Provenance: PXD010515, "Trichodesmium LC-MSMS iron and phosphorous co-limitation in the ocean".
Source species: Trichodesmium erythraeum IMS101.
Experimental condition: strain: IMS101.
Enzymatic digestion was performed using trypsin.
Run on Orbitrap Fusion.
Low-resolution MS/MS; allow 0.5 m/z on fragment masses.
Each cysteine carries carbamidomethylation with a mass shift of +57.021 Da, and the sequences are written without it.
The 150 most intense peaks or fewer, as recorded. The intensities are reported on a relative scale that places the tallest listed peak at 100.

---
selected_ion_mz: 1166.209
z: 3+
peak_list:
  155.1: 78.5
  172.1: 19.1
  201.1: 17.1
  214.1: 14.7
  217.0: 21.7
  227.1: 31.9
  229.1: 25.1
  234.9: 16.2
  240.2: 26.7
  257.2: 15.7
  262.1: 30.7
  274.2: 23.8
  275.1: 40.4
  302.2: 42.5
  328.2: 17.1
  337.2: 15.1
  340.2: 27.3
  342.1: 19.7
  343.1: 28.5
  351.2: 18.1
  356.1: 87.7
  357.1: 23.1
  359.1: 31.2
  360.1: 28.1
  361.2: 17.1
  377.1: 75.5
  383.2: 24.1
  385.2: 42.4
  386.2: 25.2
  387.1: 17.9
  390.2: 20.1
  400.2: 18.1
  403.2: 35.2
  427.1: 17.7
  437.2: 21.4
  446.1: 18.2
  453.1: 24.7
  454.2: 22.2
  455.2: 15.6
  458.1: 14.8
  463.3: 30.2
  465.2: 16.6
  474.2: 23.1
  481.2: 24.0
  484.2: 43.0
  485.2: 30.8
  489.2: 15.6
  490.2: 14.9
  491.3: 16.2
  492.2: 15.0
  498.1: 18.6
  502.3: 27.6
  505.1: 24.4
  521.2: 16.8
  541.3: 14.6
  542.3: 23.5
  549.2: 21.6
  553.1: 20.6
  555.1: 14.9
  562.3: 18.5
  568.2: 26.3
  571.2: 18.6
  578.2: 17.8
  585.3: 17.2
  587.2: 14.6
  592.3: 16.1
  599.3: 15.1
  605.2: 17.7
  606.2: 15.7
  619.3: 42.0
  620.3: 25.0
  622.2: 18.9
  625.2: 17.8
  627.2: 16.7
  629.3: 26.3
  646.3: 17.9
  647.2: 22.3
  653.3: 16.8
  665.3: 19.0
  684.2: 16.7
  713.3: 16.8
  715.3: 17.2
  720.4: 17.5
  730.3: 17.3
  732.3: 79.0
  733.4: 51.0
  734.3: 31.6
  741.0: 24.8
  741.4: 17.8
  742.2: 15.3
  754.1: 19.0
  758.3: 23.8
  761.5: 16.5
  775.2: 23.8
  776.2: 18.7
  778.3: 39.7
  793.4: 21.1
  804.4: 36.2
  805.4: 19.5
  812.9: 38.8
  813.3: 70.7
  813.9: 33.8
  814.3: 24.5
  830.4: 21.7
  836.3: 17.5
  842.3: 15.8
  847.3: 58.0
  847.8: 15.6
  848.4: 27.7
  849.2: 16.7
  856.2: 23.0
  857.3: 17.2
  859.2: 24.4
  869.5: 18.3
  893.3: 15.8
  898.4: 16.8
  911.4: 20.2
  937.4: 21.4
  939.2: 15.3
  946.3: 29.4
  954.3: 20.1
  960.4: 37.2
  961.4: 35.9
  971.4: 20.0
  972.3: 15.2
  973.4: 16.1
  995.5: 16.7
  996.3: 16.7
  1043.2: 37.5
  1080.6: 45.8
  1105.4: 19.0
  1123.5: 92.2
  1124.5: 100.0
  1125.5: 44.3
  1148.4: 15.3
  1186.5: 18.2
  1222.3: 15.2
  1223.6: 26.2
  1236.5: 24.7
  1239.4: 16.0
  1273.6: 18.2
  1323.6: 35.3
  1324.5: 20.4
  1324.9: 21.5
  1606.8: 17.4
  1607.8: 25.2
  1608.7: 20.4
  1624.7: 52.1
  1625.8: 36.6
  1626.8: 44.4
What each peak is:
mz,ion
262.1,b2
275.1,y2
359.1,b3-H2O
377.1,b3
390.2,y3
505.1,y4
587.2,b5-NH3
619.3,y5
715.3,y6-NH3
732.3,y6
775.2,b7
812.9,y14 2+
847.3,y7
869.5,y15 2+
898.4,y16 2+
960.4,y8
971.4,b9-NH3
972.3,b9-NH3 M+1
1123.5,y9
1124.5,y20 2+
1323.6,y11
1324.5,y11 M+1
1606.8,y14-H2O
1607.8,y14-NH3
1608.7,y14-NH3 M+1
1624.7,y14
1625.8,y14 M+1
Call: FNDINGNNVM[+15.9949]DPEEPGLPGFTVYLDLNDDKK [secure, 99%]
Elemental formula: C153H230N38O54S
Theoretical neutral mass: 3495.6140 Da
Bonds covered: 16 of 30
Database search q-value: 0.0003
Source protein: Cna B-type (Tery_3498, Q10YT6)
Species: Trichodesmium erythraeum
Order not fixed by the main ion series: F1-N2, I4-N7, N8-D11, P12-P15, P18-F20, T21-V22